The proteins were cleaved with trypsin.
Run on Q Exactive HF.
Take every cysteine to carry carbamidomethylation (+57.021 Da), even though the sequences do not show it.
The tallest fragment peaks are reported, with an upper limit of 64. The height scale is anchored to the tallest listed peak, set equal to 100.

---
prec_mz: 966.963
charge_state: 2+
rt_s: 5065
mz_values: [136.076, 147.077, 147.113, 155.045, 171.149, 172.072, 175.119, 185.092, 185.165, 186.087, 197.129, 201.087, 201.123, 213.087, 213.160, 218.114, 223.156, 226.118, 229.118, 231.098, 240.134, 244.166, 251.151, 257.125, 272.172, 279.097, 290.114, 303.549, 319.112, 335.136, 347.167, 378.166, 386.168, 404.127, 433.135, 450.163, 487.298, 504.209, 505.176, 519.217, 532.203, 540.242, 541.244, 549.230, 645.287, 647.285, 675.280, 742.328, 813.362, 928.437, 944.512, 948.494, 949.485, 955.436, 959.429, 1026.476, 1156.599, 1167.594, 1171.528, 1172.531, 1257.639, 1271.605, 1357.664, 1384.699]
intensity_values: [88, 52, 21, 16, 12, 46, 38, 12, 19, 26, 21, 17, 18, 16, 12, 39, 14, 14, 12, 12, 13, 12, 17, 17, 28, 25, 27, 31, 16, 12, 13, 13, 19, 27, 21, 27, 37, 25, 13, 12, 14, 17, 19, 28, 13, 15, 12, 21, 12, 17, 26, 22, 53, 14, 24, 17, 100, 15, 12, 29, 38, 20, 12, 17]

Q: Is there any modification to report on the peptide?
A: No, nothing to report.

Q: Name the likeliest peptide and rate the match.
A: GNYDVLVNVHGGGFTGQAQ
Estimated confidence: confident, 99%
Other contenders: nothing close

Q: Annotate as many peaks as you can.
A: immonium Y = 136.08; y1 = 147.08; b2 = 172.07; y2 = 218.11; b5 = 549.23; b4 = 450.16; y10 = 959.43; b4-NH3 = 433.14; y13 = 1271.61; y4-NH3 = 386.17; y14 = 1384.70; int GQA = 257.13; y2-NH3 = 201.09; b2-NH3 = 155.05; b5-NH3 = 532.20; b6-NH3 = 645.29; int YDV = 378.17; b3 = 335.14

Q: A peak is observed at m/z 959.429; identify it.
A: It is y10 at m/z 959.429: the last 10 residues (HGGGFTGQAQ), charge 1+.

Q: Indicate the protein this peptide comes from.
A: Small ribosomal subunit protein uS9 (rpsI, P66645), residues 59 to 77.

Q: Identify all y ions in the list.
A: y1, y2, y10, y13 and y14.

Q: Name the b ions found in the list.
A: b2, b3, b4 and b5.